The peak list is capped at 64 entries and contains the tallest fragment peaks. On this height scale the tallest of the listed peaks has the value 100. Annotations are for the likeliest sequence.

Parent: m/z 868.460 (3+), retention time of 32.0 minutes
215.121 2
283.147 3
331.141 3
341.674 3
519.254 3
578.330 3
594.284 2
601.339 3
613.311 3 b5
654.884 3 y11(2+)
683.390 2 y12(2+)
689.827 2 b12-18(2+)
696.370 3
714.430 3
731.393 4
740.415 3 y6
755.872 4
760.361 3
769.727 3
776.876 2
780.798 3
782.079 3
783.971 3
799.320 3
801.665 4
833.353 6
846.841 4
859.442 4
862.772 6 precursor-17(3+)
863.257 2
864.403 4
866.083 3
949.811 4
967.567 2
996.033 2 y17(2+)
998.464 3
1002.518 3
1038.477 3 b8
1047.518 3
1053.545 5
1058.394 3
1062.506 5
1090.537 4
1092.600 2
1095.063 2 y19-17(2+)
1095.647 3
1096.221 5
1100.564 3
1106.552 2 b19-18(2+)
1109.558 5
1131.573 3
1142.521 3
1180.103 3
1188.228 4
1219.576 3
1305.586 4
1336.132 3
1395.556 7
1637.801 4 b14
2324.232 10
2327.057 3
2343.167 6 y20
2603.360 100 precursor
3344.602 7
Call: LFHTNFYDTVGTIQLINDHVKK
Conf.: probable, 90%
Mods: none
Elemental formula: C120H183N31O34
Calculated mass: 2602.3544 Da
Bond coverage: 7 of 21
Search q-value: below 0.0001
Taxon: Homo sapiens
Observed mass: 2602.358 Da
Stretches of unproven order: L1-F2, H3-N5, F6-D8, T9-V10, T12-Q14, N17-K22

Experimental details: The analysed material came from Homo sapiens. The enzyme used for digestion was trypsin. Instrument for these spectra: maXis.